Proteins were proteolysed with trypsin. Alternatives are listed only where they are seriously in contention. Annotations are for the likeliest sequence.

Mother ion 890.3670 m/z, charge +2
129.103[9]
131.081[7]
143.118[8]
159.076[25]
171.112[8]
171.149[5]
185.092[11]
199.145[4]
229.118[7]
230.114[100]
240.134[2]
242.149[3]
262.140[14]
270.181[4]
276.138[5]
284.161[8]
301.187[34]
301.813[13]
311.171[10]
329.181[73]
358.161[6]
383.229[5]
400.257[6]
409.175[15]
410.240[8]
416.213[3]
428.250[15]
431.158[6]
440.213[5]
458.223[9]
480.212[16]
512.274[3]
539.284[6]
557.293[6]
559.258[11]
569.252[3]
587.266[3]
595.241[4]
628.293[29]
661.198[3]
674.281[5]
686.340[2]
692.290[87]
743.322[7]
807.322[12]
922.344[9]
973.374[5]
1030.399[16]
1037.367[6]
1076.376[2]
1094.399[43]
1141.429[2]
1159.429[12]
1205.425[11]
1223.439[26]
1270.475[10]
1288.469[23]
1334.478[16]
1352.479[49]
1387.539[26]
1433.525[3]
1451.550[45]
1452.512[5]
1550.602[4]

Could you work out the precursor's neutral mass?
Taking the proton mass 1.00728 off the m/z and then multiplying by 2 gives 1778.719 Da.

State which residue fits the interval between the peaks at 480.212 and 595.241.
The two peaks differ by 115.029; this matches aspartate (D), residue mass 115.027.

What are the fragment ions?
- y2, 262.140
- y3, 409.175
- y4, 480.212
- y5, 595.241
- y6, 692.290
- y7, 807.322
- y8, 922.344
- y9, 1037.367
- y10, 1094.399
- y11, 1223.439
- y12, 1352.479
- y13, 1451.550
- y14, 1550.602
- b2, 159.076
- b3, 230.114
- b4, 329.181
- b5, 428.250
- b6, 557.293
- b7, 686.340
- y4-CH4SO, 416.213
- y6-CH4SO, 628.293
- y6-H2O, 674.281
- y7-CH4SO, 743.322
- y9-CH4SO, 973.374
- y10-CH4SO, 1030.399
- y10-H2O, 1076.376
- y11-H2O, 1205.425
- y12-H2O, 1334.478
- y13-H2O, 1433.525
- b4-H2O, 311.171
- b5-H2O, 410.240
- b6-H2O, 539.284
- a2, 131.081
- a4, 301.187
- a5, 400.257
- int AV-CO, 143.118
- int AV, 171.112
- int VV-CO, 171.149
- int VV, 199.145
- int VE, 229.118
- int AAV, 242.149
- int AVV, 270.181
- int M(+15.99)K, 276.138
- int VEE, 358.161
- int PDAM(+15.99), 431.158
- int PDAM(+15.99)K, 559.258

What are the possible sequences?
SAAVVEEGDDDPDAM(+15.99)KD
Conf.: 0.99

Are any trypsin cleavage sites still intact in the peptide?
n = 1; after K16.